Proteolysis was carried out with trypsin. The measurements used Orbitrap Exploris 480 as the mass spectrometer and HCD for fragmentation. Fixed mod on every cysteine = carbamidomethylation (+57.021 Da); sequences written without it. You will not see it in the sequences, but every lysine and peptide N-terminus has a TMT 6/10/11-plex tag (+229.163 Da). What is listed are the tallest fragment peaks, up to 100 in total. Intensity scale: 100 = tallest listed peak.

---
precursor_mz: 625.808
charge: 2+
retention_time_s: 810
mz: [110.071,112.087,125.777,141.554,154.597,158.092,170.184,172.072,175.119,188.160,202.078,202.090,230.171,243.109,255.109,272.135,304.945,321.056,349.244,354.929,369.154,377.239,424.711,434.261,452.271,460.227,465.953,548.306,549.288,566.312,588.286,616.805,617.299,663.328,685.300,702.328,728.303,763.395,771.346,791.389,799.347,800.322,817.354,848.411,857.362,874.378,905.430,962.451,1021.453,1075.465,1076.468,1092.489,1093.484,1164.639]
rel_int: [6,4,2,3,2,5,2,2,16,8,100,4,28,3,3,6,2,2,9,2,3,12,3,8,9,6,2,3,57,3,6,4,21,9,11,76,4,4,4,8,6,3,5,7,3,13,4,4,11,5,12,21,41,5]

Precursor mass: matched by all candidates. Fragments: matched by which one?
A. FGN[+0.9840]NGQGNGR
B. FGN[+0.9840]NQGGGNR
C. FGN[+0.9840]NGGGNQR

Candidate B. Ion matches (b and y): 11 for A, 14 for B and 9 for C.

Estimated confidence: near certain, 99%
Fragment matches: imm. R-NH3 = 112.09 | y1-NH3 = 158.09 | internal GN = 172.07 | y1 = 175.12 | cleaved tag = 230.17 | internal NQ = 243.11 | y2-NH3 = 272.14 | a1 = 349.24 | b1 = 377.24 | b2 = 434.26 | y5 = 460.23 | b3 = 549.29 | y6 = 588.29 | prec-H2O²⁺ = 616.81 | prec-NH3²⁺ = 617.30 | b4 = 663.33 | y7-NH3 = 685.30 | y7 = 702.33 | a5 = 763.40 | b5 = 791.39 | y8-NH3 = 800.32 | y8 = 817.35 | b6 = 848.41 | y9 = 874.38 | b7 = 905.43 | b8 = 962.45